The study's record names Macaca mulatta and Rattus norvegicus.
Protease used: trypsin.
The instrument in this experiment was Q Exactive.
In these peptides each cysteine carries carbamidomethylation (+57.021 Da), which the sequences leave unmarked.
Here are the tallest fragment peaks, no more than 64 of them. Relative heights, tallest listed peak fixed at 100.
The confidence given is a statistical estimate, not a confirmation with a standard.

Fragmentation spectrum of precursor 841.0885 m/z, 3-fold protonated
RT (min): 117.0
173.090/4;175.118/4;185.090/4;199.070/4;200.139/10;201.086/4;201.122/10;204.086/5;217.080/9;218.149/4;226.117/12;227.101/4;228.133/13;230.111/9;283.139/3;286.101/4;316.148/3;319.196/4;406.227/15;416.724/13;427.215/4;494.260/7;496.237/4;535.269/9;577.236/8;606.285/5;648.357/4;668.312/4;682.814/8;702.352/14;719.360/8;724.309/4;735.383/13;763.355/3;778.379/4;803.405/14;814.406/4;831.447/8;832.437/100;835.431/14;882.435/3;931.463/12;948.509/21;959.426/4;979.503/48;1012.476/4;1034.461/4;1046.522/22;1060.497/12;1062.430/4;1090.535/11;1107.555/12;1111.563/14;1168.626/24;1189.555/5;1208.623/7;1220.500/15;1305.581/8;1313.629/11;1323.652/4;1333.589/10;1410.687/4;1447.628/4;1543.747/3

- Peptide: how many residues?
  23 residues long.

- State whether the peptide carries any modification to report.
  Yes, it has deamidation on Q19.

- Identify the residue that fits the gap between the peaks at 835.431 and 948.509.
  Measured gap 113.078 versus residue mass 113.084: a match to leucine or isoleucine (L/I).

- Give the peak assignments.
  218.149 is y2+, 319.196 is y3+, 406.227 is y4+, 535.269 is y5+, 648.357 is y6+, 735.383 is y7+, 832.437 is y8+, 416.724 is y8++, 979.503 is y9+, 1107.555 is y10+, 1208.623 is y11+, 1323.652 is y12+, 1410.687 is y13+, 228.133 is b4++, 835.431 is b8+, 948.509 is b9+, 1111.563 is b10+, 1313.629 is b12+, 200.139 is y2-H2O+, 201.122 is y2-NH3+, 1090.535 is y10-NH3+, 763.355 is b14-NH3++, 173.090 is TA internal, 185.090 is PS internal, 199.070 is DT-H2O internal, 217.080 is DT internal, 226.117 is PQ internal, 227.101 is PE internal, 230.111 is TQ internal, 283.139 is PQG internal, 427.215 is PSLQ[+0.9840] internal, 606.285 is PQGPPE internal

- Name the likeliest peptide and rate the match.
  KTPQGPPEIYSDTQFPSLQ[+0.9840]STAK
Confidence: 99%
Not ruled out: none found